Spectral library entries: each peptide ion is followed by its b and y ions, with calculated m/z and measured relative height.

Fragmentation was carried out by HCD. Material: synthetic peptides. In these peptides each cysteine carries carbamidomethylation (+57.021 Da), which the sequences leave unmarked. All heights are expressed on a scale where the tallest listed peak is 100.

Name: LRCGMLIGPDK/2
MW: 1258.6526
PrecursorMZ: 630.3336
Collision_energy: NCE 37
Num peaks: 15
147.1128 43 y1
262.1397 24 y2
270.1924 10 b2
359.1925 58 y3
416.2140 100 y4
487.2446 4 b4
529.2980 16 y5
573.7916 5 y10++
618.2850 38 b5
731.3691 85 b6
830.4440 5 y8
844.4532 52 b7
901.4747 67 b8
990.4747 5 y9
1113.5543 34 b10

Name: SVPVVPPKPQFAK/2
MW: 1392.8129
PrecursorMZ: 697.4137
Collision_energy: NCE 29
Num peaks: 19
147.1128 2 y1
187.1077 3 b2
218.1499 1 y2
284.1605 5 b3
365.2183 6 y3
383.2289 9 b4
408.2423 1 y7++
456.7687 24 y8++
482.2973 2 b5
506.3029 8 y9++
590.3297 10 y5
604.3635 62 y11++
653.8977 1 y12++
718.4246 2 y6
815.4774 9 y7
912.5302 100 y8
1011.5986 11 y9
1110.6670 3 y10
1207.7197 9 y11

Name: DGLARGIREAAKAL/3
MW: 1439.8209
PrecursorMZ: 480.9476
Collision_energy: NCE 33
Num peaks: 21
132.1019 49 y1
173.0557 2 b2
203.1390 28 y2
286.1397 1 b3
331.2340 2 y3
357.1768 1 b4
379.7296 1 y7++
402.2711 1 y4
420.2459 5 b8++
464.7823 1 y9++
473.3082 1 y5
484.7672 3 b9++
513.2780 2 b5
520.2858 5 b10++
555.8044 30 b11++
578.3515 1 y11++
602.3508 1 y6
619.8518 100 b12++
655.3704 29 b13++
663.4042 1 y13++
683.3835 1 b7

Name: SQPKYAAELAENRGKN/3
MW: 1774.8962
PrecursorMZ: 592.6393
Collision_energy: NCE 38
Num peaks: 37
131.0815 1 y2++
133.0608 30 y1
216.0979 100 b2
237.6428 1 y4++
261.1557 4 y2
294.6642 6 y5++
313.1506 2 b3
318.1772 5 y3
338.1767 2 b6++
359.1855 4 y6++
373.6952 1 b7++
394.7041 14 y7++
438.2165 2 b8++
441.2456 1 b4
451.2462 10 y8++
474.2783 8 y4
515.7675 4 y9++
551.2860 7 y10++
586.8046 7 y11++
588.3212 40 y5
604.3090 6 b5
668.3362 19 y12++
675.3461 8 b6
717.3638 52 y6
732.3837 16 y13++
746.3832 8 b7
780.9101 25 y14++
788.4009 88 y7
875.4258 19 b8
901.4850 35 y8
988.5098 2 b9
1030.5276 18 y9
1059.5470 1 b10
1101.5647 18 y10
1172.6018 17 y11
1335.6652 20 y12
1463.7601 1 y13

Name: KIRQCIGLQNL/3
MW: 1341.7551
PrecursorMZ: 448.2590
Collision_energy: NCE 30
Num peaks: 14
132.1019 28 y1
242.1863 4 b2
246.1448 8 y2
343.6920 3 b5++
398.2874 2 b3
400.2340 6 b6++
428.7447 52 b7++
485.2867 100 b8++
549.3160 44 b9++
606.3375 32 b10++
607.8373 4 y10++
799.4607 6 b6
856.4822 12 b7
969.5662 10 b8

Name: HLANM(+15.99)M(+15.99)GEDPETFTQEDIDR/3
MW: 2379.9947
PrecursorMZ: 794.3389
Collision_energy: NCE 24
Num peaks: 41
175.1190 10 y1
251.1503 6 b2
290.1459 11 y2
292.1365 2 b5++
322.1874 4 b3
365.6542 8 b6++
388.1827 2 y6++
394.1649 6 b7++
403.2299 8 y3
436.2303 5 b4
438.7065 10 y7++
458.6862 8 b8++
512.2407 6 y8++
516.1997 12 b9++
518.2569 18 y4
562.7646 7 y9++
564.7261 8 b10++
583.2657 8 b5
629.2474 9 b11++
647.2995 33 y5
675.8123 64 y11++
679.7712 17 b12++
730.3011 14 b6
733.3257 7 y12++
753.3054 2 b13++
775.3581 35 y6
787.3226 5 b7
803.8292 6 b14++
876.4058 64 y7
916.3652 25 b8
932.3798 2 b16++
1023.4742 44 y8
1031.3921 100 b9
1124.5219 36 y9
1253.5645 7 y10
1257.4874 19 b11
1350.6172 21 y11
1358.5352 7 b12
1465.6442 7 y12
1505.6035 2 b13
1606.6512 2 b14

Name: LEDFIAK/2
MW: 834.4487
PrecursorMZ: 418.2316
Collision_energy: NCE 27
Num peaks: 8
147.1128 18 y1
218.1499 26 y2
243.1339 32 b2
331.2340 9 y3
358.1609 4 b3
478.3024 14 y4
593.3293 100 y5
722.3719 97 y6

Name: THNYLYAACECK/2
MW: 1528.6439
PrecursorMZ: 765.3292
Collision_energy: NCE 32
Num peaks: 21
147.1128 5 y1
239.1139 100 b2
307.1435 29 y2
353.1568 33 b3
432.2060 1 b7++
436.1860 8 y3
516.2201 19 b4
596.2167 27 y4
629.3042 11 b5
667.2538 28 y5
714.8054 15 y11++
738.2909 31 y6
792.3675 6 b6
863.4046 5 b7
901.3542 38 y7
934.4418 4 b8
1014.4383 24 y8
1094.4724 1 b9
1177.5016 23 y9
1223.5150 1 b10
1291.5446 42 y10

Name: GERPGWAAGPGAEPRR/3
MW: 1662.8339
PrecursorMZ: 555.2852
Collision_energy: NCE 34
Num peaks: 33
175.1190 49 y1
187.0713 13 b2
214.6400 87 y3++
314.6799 6 y5++
342.1666 5 b6++
343.1725 37 b3
377.6852 14 b7++
391.7170 50 y7++
413.2037 14 b8++
420.2278 48 y8++
428.2728 29 y3
440.2252 4 b4
441.7145 11 b9++
455.7463 21 y9++
491.2649 24 y10++
497.2467 8 b5
518.7516 3 b11++
554.2701 5 b12++
557.3154 8 y4
584.3045 12 y11++
612.8152 18 y12++
628.3525 7 y5
661.3416 100 y13++
683.3260 20 b6
685.3740 13 y6
745.3684 21 b15++
754.3631 75 b7
782.4268 19 y7
825.4002 29 b8
839.4482 12 y8
882.4217 49 b9
910.4854 5 y9
1236.5756 23 b13

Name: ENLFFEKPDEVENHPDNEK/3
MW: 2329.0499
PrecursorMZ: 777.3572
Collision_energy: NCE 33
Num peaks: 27
147.1128 20 y1
244.0928 100 b2
276.1554 5 y2
357.1768 39 b3
370.1721 7 y6++
390.1983 19 y3
427.1936 6 y7++
491.7149 3 y8++
504.2453 7 b4
505.2253 8 y4
541.2491 5 y9++
602.2780 82 y5
605.7704 3 y10++
651.3137 3 b5
711.8102 35 y12++
739.3369 12 y6
739.3459 12 b12++
775.8577 17 y13++
840.3790 14 y14++
853.3799 15 y7
913.9132 21 y15++
982.4225 11 y8
987.4474 16 y16++
1043.9895 4 y17++
1081.4908 6 y9
1210.5334 6 y10
1422.6132 31 y12

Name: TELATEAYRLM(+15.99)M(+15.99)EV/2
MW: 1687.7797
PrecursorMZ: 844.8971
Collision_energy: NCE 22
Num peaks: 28
231.0975 73 b2
247.1288 6 y2
344.1816 66 b3
394.1642 51 y3
415.2187 62 b4
516.2664 24 b5
541.1996 47 y4
637.7914 6 y10++
645.3090 24 b6
648.3187 5 b11++
654.2837 39 y5
673.3099 11 y11++
716.3461 29 b7
721.8364 27 b12++
729.8520 40 y12++
786.3577 100 b13++
810.3848 73 y6
879.4094 17 b8
973.4482 71 y7
1035.5105 52 b9
1044.4852 74 y8
1148.5946 49 b10
1173.5278 53 y9
1274.5756 68 y10
1295.6300 43 b11
1345.6127 39 y11
1442.6654 8 b12
1458.6967 14 y12

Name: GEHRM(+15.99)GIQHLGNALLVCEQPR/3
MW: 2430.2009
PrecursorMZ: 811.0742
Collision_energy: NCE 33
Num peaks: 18
175.1190 27 y1
187.0713 10 b2
272.1717 14 y2
531.7485 34 b9++
588.2905 22 b10++
616.8013 19 b11++
673.8228 37 b12++
689.3035 31 y5
709.3413 34 b13++
765.8834 13 b14++
788.3719 53 y6
901.4560 57 y7
925.4308 29 b8
1014.5401 40 y8
1085.5771 16 y9
1199.6201 22 y10
1256.6416 100 y11
1369.7256 23 y12

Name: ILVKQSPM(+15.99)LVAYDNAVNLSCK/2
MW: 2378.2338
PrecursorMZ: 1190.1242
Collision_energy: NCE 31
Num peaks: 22
227.1754 100 b2
307.1435 57 y2
326.2438 32 b3
394.1755 78 y3
454.3388 14 b4
507.2596 31 y4
582.3973 78 b5
621.3025 90 y5
669.4294 63 b6
720.3709 31 y6
791.4080 17 y7
830.4424 28 b15++
905.4509 46 y8
1020.4778 43 y9
1027.5059 58 y18++
1077.0402 37 y19++
1183.5413 40 y10
1254.5784 97 y11
1353.6467 43 y12
1466.7308 27 y13
1710.8190 82 y15
1797.8510 40 y16